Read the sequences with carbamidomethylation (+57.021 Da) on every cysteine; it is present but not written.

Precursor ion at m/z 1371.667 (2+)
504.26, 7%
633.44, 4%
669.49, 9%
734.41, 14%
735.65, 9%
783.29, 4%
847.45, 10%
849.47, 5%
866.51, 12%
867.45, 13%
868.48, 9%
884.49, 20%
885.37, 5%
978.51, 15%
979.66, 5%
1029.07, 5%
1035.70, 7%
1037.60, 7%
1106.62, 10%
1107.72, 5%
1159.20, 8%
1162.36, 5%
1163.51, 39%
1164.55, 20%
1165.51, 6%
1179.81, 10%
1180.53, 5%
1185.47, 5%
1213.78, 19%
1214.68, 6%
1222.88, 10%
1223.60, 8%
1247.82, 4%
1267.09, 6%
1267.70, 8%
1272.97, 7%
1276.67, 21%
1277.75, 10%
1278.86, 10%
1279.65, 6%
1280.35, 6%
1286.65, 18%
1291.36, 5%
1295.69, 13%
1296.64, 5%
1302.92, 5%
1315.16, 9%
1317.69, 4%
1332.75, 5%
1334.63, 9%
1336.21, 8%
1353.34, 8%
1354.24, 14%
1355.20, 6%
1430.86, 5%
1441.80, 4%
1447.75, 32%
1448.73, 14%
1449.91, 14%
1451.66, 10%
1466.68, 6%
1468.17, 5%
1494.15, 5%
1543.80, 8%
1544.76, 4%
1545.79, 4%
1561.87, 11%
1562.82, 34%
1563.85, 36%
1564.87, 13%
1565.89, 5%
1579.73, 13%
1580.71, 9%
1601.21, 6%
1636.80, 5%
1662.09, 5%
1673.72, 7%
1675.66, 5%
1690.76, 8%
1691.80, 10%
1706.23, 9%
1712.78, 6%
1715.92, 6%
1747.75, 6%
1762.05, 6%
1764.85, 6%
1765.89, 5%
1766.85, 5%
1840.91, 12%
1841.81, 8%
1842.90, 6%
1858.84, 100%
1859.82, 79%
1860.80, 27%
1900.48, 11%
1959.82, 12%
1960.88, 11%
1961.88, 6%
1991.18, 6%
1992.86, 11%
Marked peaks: y4 = 504.26, y5 = 633.44, b6 = 669.49, y6 = 734.41, b7 = 783.29, y7 = 847.45, b8-H2O = 866.51, b8-NH3 = 867.45, b8-NH3 iso1 = 868.48, b8 = 884.49, b8 iso1 = 885.37, y8 = 978.51, y8 iso1 = 979.66, y19^2+ = 1037.60, y9 = 1106.62, y9 iso1 = 1107.72, y10 = 1163.51, y10 iso1 = 1164.55, b11 = 1180.53, y22-H2O^2+ = 1213.78, y22^2+ = 1222.88, a12 = 1267.70, y11 = 1276.67, y11 iso1 = 1277.75, b12 = 1295.69, b12 iso1 = 1296.64, b13-H2O = 1334.63, y13 = 1447.75, b14 = 1466.68, b15-H2O = 1561.87, y14 = 1562.82, y14 iso1 = 1563.85, b15 = 1579.73, b15 iso1 = 1580.71, b16 = 1636.80, y15-NH3 = 1673.72, y15 = 1690.76, b17-NH3 = 1747.75, b17 = 1764.85, b17 iso1 = 1765.89, y17-H2O = 1840.91, y17-H2O iso1 = 1841.81, y17 = 1858.84, y17 iso1 = 1859.82, y18 = 1959.82, y18 iso1 = 1960.88
Candidate: NAIQLENTPAQDGNLGQMITEIEDK [99%]
PTMs: none
Matched intensity: 63%
Bonds covered: 15 of 24
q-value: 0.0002
Order not fixed by the main ion series: N1-I3, Q4-E6, P9-A10, G13-N14, I22-K25

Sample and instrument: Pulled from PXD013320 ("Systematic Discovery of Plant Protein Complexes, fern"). Species: Ceratopteris richardii. Recorded for this sample: run type: fraction series; material: frond extract; extract: native extract, size exclusion chromatography. Digestion: trypsin. Instrument = Orbitrap Fusion. The fragment scans are low resolution (about ±0.5 m/z).